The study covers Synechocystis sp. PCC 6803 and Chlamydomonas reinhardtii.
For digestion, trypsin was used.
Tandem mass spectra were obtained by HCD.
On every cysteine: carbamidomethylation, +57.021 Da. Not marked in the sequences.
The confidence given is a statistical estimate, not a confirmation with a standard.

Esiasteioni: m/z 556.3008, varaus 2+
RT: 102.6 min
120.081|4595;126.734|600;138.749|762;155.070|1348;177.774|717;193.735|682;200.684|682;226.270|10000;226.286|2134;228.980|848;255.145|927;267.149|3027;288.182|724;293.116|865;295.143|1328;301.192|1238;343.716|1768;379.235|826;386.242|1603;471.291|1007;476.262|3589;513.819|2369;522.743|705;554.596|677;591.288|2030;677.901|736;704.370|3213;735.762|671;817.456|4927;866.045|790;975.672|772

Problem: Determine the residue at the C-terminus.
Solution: Residue: arginine (R).

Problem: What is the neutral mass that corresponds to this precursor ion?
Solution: A neutral mass of 1110.587 Da follows from (m/z − 1.00728) × 2.

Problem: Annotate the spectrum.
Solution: y4 (476.262); y5 +D (591.288); y6 +I (704.370); y7 +L (817.456); b2 +FF (295.143); y2-NH3 (255.145); a2 (267.149); immonium F (120.081)

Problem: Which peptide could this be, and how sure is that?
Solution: FFLIDGFPR
Conf.: almost certain, 99%

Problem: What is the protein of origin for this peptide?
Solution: adenylate kinase (CHLRE_01g029750v5, A0A2K3E6L7, Chlamydomonas reinhardtii), residues 140 to 148; it is shared, with other genes numbering 1.

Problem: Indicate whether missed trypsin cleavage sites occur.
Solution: None.

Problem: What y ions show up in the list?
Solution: y4, y5, y6 and y7.